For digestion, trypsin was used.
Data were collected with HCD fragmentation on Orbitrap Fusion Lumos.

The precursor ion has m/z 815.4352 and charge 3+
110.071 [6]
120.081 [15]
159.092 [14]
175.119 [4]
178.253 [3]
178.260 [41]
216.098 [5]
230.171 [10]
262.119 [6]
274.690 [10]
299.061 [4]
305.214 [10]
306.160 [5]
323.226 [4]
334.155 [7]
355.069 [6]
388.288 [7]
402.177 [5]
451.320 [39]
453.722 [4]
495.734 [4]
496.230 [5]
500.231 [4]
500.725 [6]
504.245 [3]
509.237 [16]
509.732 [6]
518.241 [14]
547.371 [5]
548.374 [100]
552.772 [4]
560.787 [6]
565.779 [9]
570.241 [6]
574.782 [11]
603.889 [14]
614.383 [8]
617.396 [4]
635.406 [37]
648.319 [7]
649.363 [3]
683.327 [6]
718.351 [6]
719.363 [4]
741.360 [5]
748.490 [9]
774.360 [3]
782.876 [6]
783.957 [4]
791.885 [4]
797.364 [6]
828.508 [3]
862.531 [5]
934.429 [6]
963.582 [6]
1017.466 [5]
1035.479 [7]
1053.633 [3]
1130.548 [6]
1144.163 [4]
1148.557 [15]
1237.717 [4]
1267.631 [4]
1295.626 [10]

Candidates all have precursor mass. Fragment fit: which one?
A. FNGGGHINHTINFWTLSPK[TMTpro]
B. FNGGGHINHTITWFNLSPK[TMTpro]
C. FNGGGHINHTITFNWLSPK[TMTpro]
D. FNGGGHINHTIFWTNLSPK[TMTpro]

D.

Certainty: confident
Peak identities: 451.320 (y1), 548.374 (y2), 274.690 (y2++), 635.406 (y3), 748.490 (y4), 862.531 (y5), 963.582 (y6), 262.119 (b2), 570.241 (b6), 683.327 (b7), 797.364 (b8), 934.429 (b9), 1035.479 (b10), 518.241 (b10++), 1148.557 (b11), 574.782 (b11++), 1295.626 (b12), 648.319 (b12++), 741.360 (b13++), 791.885 (b14++), 617.396 (y3-H2O), 1017.466 (b10-H2O), 509.237 (b10-H2O++), 509.732 (b10-NH3++), 1130.548 (b11-H2O), 565.779 (b11-H2O++), 782.876 (b14-H2O++), 1267.631 (a12), 216.098 (int(TN)), 306.160 (int(FW-CO)), 334.155 (int(FW)), 402.177 (int(WTN)), 110.071 (H immonium), 120.081 (F immonium), 159.092 (W immonium), 305.214 (cleaved tag)